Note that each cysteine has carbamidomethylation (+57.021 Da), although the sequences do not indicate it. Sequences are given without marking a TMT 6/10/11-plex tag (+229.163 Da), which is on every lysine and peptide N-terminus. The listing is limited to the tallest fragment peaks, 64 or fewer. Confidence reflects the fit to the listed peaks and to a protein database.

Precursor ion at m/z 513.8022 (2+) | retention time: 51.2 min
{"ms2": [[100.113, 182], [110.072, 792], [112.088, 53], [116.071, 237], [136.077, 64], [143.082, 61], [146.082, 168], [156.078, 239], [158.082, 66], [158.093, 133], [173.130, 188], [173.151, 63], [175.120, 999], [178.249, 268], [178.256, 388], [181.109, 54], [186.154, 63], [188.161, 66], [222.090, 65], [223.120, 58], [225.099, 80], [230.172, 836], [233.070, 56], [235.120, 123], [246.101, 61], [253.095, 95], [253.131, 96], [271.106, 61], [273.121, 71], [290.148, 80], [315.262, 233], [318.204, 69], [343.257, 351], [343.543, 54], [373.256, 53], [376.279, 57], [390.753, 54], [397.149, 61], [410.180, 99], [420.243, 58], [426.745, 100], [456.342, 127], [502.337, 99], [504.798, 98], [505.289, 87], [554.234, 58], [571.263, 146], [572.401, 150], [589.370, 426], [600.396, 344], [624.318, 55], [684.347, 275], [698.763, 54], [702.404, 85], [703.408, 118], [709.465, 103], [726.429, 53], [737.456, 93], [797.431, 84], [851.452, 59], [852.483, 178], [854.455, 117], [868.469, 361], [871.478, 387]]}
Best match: LIGSHDR, probability 0.95
Modifications: only the fixed ones | Molecular formula: C41[13C]4H76N13[15N]O13 | Mass error: +7.6 ppm | Matched intensity: 54% | Bond coverage: 5 of 6 | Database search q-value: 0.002 | Species: Desulfitobacterium hafniense | Precursor neutral mass: 1025.590 Da | Order not fixed by the main ion series: G3-S4
Peak annotations:
m/z 175.120: y1
m/z 290.148: y2
m/z 571.263: y5
m/z 684.347: y6
m/z 343.257: b1
m/z 456.342: b2
m/z 600.396: b4
m/z 737.456: b5
m/z 852.483: b6
m/z 426.745: b6^2
m/z 158.093: y1-NH3
m/z 273.121: y2-NH3
m/z 410.180: y3-NH3
m/z 554.234: y5-NH3
m/z 315.262: a1
m/z 572.401: a4
m/z 709.465: a5
m/z 504.798: precursor-H2O^2
m/z 505.289: precursor-NH3^2
m/z 225.099: int(SH)
m/z 253.095: int(HD)
m/z 397.149: int(GSHD)
m/z 110.072: imm(H)
m/z 112.088: imm(R-NH3)
m/z 230.172: intact tag

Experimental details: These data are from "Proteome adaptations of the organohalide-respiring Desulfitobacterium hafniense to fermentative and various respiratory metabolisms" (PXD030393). The sample material stems from Desulfitobacterium hafniense DCB-2. Sample details: strain: DCB-2; material: cells; extract: OFF-Gel peptide fraction; fraction: 10. Enzyme: trypsin. Instrument and fragmentation method: Orbitrap Fusion Lumos, HCD.